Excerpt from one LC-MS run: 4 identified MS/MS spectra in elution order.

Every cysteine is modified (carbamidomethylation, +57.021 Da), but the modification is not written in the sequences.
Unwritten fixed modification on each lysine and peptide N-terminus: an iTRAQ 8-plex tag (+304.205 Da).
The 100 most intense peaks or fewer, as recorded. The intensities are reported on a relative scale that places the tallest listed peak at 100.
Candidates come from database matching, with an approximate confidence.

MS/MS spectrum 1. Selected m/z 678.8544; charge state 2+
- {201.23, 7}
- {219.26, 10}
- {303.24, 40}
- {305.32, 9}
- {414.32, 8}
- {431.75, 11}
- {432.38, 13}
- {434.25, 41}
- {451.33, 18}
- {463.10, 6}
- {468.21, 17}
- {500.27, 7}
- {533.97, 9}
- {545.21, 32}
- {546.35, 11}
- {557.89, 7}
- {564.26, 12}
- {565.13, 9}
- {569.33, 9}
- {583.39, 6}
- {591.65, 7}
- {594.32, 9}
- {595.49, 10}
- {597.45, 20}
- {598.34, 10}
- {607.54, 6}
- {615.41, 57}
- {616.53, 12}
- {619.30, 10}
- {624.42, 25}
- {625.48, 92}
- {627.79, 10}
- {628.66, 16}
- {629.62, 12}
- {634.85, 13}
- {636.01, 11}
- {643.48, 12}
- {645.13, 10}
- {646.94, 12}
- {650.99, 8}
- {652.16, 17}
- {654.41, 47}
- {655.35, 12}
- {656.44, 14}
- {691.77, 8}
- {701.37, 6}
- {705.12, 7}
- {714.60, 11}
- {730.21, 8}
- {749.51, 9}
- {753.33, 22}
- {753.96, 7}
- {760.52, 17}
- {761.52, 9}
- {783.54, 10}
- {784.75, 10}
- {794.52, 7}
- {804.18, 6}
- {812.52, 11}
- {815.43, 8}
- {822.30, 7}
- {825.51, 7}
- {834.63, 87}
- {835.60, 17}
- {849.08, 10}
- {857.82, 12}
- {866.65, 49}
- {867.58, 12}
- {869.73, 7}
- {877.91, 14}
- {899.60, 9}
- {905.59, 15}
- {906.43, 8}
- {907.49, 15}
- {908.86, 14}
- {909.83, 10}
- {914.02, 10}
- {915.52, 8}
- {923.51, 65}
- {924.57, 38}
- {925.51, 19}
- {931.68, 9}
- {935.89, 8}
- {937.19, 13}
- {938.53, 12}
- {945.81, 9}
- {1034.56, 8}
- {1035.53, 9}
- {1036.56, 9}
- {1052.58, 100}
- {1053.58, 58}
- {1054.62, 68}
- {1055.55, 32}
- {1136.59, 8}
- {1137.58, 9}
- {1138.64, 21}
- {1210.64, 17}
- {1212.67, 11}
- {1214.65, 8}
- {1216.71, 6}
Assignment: EYSQLEQR
Conf.: very high
Molecular formula: C51[13C]7H93N16[15N]O20 | Backbone bonds with an ion: 5 of 7
Peak identities: 303.24 is y2 | 432.38 is y3 | 545.21 is y4 | 760.52 is y6 | 923.51 is y7 | 434.25 is b1 | 597.45 is b2 | 812.52 is b4 | 1054.62 is b6 | 794.52 is b4-H2O | 907.49 is b5-H2O | 569.33 is a2 | 656.44 is a3 | 546.35 is y4 13C | 598.34 is b2 13C | 761.52 is y6 13C | 924.57 is y7 13C | 1055.55 is b6 13C

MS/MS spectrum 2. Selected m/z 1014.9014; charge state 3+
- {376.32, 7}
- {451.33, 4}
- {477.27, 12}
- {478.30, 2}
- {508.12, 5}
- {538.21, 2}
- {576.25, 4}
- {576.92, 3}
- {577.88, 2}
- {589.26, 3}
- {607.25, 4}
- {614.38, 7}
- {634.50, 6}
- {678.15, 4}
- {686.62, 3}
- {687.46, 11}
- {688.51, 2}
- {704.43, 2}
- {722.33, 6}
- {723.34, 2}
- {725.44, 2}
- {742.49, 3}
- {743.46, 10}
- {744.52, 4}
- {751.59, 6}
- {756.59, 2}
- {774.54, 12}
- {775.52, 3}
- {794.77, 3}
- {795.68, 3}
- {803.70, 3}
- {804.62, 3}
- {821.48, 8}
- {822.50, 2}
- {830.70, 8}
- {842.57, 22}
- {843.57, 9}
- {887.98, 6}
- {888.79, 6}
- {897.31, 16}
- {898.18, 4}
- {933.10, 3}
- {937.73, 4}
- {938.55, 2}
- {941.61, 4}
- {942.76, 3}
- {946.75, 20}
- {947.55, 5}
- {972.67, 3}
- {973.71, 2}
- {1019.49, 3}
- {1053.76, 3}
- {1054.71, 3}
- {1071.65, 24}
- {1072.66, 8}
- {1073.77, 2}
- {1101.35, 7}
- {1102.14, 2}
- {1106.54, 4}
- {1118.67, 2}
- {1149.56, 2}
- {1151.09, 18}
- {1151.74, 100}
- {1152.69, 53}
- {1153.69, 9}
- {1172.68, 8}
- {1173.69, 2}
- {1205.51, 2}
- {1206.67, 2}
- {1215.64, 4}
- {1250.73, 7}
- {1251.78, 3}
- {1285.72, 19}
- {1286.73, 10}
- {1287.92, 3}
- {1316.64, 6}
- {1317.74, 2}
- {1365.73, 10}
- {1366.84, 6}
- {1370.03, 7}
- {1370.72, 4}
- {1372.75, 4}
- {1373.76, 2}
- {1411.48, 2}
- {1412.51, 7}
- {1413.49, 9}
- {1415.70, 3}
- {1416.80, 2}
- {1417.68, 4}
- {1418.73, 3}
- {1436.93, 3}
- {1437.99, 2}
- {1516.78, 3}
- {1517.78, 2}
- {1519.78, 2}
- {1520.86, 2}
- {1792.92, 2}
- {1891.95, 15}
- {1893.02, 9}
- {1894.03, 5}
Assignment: ATPLSPTVTLSM(ox)SADVPLVVEYK
Conf.: very high
Molecular formula: C123[13C]14H228N30[15N]2O42S | Backbone bonds with an ion: 19 of 22
Peak identities: 451.33 is y1 | 614.38 is y2 | 743.46 is y3 | 842.57 is y4 | 941.61 is y5 | 1151.74 is y7 | 1250.73 is y8 | 1365.73 is y9 | 1436.93 is y10 | 376.32 is b1 | 477.27 is b2 | 687.46 is b4 | 774.54 is b5 | 972.67 is b7 | 1071.65 is b8 | 1172.68 is b9 | 1285.72 is b10 | 1372.75 is b11 | 1519.78 is b12 | 1792.92 is b15 | 897.31 is b15++ | 1891.95 is b16 | 946.75 is b16++ | 1151.09 is b20++ | 725.44 is y3-H2O | 478.30 is b2 13C | 688.51 is b4 13C | 744.52 is y3 13C | 775.52 is b5 13C | 942.76 is y5 13C | 973.71 is b7 13C | 1072.66 is b8 13C | 1152.69 is y7 13C | 1173.69 is b9 13C | 1251.78 is y8 13C | 1286.73 is b10 13C | 1366.84 is y9 13C | 1373.76 is b11 13C | 1437.99 is y10 13C | 1520.86 is b12 13C | 1893.02 is b16 13C

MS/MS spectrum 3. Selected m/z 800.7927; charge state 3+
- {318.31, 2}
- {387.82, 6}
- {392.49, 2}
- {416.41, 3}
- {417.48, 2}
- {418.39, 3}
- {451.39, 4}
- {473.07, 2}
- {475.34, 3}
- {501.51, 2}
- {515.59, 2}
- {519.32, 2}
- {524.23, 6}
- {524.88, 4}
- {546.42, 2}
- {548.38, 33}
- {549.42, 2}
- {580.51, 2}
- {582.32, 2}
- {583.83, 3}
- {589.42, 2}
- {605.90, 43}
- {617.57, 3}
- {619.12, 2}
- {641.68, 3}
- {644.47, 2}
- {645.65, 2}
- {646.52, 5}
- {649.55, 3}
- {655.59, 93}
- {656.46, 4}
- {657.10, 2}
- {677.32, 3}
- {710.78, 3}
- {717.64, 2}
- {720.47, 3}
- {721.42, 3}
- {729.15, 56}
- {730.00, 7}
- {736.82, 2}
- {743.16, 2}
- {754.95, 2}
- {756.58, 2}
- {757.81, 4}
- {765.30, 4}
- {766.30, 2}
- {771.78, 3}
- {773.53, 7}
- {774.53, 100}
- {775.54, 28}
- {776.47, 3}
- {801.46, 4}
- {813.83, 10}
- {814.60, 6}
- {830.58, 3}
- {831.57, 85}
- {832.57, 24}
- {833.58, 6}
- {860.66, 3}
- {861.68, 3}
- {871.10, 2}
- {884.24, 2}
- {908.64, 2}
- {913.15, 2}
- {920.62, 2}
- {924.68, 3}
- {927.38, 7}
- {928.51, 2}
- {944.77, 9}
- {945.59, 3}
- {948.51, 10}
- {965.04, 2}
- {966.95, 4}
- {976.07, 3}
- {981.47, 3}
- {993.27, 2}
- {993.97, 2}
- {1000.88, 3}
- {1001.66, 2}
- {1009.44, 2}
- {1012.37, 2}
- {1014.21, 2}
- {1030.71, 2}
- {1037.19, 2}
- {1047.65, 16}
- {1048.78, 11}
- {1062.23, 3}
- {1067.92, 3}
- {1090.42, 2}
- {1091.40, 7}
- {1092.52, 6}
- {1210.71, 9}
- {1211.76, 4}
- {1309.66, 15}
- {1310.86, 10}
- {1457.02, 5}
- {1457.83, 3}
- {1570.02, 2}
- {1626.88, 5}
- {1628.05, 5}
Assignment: STGGILDVYVFLGPEPK
Conf.: very high
Molecular formula: C98[13C]14H178N24[15N]2O31 | Backbone bonds with an ion: 10 of 16
Peak identities: 451.39 is y1 | 548.38 is y2 | 774.53 is y4 | 387.82 is y4++ | 831.57 is y5 | 944.77 is y6 | 720.47 is b5 | 948.51 is b7 | 1047.65 is b8 | 1210.71 is b9 | 605.90 is b9++ | 1309.66 is b10 | 655.59 is b10++ | 729.15 is b11++ | 1570.02 is b12 | 1626.88 is b13 | 813.83 is b13++ | 756.58 is y4-H2O | 475.34 is b2-H2O | 589.42 is b4-H2O | 549.42 is y2 13C | 775.54 is y4 13C | 832.57 is y5 13C | 1048.78 is b8 13C | 1211.76 is b9 13C | 1628.05 is b13 13C

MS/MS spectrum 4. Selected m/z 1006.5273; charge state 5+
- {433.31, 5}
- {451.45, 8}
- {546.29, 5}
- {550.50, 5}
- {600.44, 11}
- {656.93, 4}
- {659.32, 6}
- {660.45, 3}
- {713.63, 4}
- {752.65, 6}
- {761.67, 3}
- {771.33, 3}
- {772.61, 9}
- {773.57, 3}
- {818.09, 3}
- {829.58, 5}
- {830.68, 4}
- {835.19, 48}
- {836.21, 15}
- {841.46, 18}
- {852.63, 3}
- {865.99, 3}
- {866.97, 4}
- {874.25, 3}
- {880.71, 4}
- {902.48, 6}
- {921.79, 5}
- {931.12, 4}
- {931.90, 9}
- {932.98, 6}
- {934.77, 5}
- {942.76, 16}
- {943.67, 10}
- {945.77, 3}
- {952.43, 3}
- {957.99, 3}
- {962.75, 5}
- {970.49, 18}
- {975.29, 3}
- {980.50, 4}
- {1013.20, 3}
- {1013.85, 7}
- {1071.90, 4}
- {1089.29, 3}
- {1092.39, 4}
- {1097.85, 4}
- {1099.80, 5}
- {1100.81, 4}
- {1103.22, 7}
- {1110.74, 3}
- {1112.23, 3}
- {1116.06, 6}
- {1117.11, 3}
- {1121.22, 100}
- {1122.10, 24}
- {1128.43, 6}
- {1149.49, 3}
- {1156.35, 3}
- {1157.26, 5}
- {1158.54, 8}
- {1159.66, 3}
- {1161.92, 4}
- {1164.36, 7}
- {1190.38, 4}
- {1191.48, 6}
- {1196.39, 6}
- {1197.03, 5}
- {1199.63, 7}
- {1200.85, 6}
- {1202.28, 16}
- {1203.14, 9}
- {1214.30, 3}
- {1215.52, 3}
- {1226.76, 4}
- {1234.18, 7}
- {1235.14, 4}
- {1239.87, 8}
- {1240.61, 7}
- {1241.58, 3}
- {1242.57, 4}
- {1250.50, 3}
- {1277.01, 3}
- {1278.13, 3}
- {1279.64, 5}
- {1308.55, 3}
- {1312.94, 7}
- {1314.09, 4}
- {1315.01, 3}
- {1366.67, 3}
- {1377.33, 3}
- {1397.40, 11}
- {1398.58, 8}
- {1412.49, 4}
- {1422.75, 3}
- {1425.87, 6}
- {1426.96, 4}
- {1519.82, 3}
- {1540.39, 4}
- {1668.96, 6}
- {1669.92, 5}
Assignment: QILLGIQELLNEPNIQDPAQAEAYTIYCQNRVEYEKR
Conf.: high
Molecular formula: C208[13C]14H355N59[15N]2O69S | Backbone bonds with an ion: 11 of 36
Peak identities: 1397.40 is y20++ | 970.49 is y21+++ | 1121.22 is y25+++ | 1202.28 is y27+++ | 1239.87 is y28+++ | 433.31 is b1 | 546.29 is b2 | 772.61 is b4 | 829.58 is b5 | 942.76 is b6 | 600.44 is b8++ | 1312.94 is b9 | 1425.87 is b10 | 835.19 is b12++ | 773.57 is b4 13C | 943.67 is b6 13C | 1314.09 is b9 13C | 1426.96 is b10 13C

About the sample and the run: The sample comes from Rattus rattus. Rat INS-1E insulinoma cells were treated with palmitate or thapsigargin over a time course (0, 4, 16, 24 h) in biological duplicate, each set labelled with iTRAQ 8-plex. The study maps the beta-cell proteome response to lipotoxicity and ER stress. Experimental condition: material: INS-1E insulinoma cells; strain: INS-1E. The sample was digested using trypsin. Precursors were fragmented using CID; instrument: LTQ Orbitrap Velos. Fragment tolerance: 0.5 m/z.